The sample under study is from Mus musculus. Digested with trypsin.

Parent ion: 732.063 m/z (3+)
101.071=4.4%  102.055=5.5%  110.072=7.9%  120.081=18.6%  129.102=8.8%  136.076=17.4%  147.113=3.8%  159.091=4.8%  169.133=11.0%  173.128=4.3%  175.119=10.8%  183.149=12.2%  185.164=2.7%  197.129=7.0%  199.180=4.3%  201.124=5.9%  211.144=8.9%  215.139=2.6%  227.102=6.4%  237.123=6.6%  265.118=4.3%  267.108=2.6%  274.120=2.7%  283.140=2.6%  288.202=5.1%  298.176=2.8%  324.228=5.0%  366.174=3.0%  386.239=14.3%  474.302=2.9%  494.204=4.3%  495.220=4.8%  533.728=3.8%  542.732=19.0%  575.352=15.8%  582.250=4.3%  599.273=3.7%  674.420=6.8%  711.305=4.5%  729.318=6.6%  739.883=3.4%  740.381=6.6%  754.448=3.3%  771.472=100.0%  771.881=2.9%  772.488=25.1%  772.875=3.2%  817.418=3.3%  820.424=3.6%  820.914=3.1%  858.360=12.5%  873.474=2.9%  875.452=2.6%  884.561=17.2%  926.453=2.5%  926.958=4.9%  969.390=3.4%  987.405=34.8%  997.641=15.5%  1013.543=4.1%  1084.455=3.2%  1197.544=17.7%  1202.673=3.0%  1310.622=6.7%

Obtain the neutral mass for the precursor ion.
With 1.00728 as the proton mass, (m/z − 1.00728) × 3 = 2193.167 Da.

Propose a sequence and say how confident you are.
VEHESFEEPILLPVTLSVR
Reliability: very strong, 99%
Runners-up: none

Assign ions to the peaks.
102.055,imm. E
110.072,imm. H
120.081,imm. F
169.133,int. PV-CO
175.119,y1+
183.149,int. PI-CO
197.129,int. PV
201.124,a2+
211.144,int. PI
215.139,int. TL
227.102,int. EP
267.108,int. EH
298.176,int. PVT
324.228,int. PIL
366.174,b3+
386.239,y7++
474.302,y4+
494.204,b8++
495.220,b4+
533.728,b9-H2O++
542.732,b9++
575.352,y5+
582.250,b5+
599.273,b10++
674.420,y6+
711.305,b6-H2O+
729.318,b6+
754.448,y7-NH3+
771.472,y7+
858.360,b7+
884.561,y8+
969.390,b8-H2O+
987.405,b8+
997.641,y9+
1084.455,b9+
1197.544,b10+
1310.622,b11+

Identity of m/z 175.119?
The ion at m/z 175.119 is y1+, corresponding to the last residue (R), charge 1+.

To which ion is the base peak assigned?
The signal at m/z 771.472 is annotated y7+: the last 7 residues (PVTLSVR), charge 1+.

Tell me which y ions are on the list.
y1, y4, y5, y6, y7, y8 and y9.

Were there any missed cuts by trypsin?
No.